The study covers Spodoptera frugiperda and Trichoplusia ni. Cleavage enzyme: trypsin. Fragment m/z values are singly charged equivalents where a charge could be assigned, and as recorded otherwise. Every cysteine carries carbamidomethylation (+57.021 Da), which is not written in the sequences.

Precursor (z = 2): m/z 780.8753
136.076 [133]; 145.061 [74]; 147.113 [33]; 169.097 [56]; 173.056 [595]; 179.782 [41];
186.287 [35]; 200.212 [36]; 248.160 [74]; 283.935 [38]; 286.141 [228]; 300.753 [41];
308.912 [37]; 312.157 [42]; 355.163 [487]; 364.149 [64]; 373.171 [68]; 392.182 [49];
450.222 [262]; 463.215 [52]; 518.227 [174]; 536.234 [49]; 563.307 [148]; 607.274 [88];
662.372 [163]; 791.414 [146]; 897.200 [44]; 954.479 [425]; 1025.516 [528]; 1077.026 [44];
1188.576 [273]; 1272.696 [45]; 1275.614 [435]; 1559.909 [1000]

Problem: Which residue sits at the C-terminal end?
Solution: That is lysine (K).

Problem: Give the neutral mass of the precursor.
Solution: 1559.736 Da, i.e. (m/z − 1.00728) × 2.

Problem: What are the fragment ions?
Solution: [(147.113, "y(1)"), (248.160, "y(2)"), (450.222, "y(4)"), (563.307, "y(5)"), (662.372, "y(6)"), (791.414, "y(7)"), (954.479, "y(8)"), (1025.516, "y(9)"), (1188.576, "y(10)"), (1275.614, "y(11)"), (173.056, "b(1)"), (286.141, "b(2)"), (373.171, "b(3)"), (536.234, "b(4)"), (607.274, "b(5)"), (355.163, "b(3)-H2O"), (518.227, "b(4)-H2O"), (145.061, "a(1)"), (364.149, "AYE internal"), (392.182, "YEV internal"), (136.076, "Y immonium")]

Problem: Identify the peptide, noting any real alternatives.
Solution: (+43.01)-EISYAYEVLSDTK
Conf.: good, 90%

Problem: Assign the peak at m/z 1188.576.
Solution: The ion at m/z 1188.576 is y(10), corresponding to the last 10 residues (YAYEVLSDTK), charge 1+.

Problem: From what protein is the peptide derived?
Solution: DnaJ homolog subfamily A member 2 (SFRICE015690.2, A0A2H1W8L9, Spodoptera frugiperda), residues 46 to 58; the same sequence is also encoded elsewhere (other genes: 1).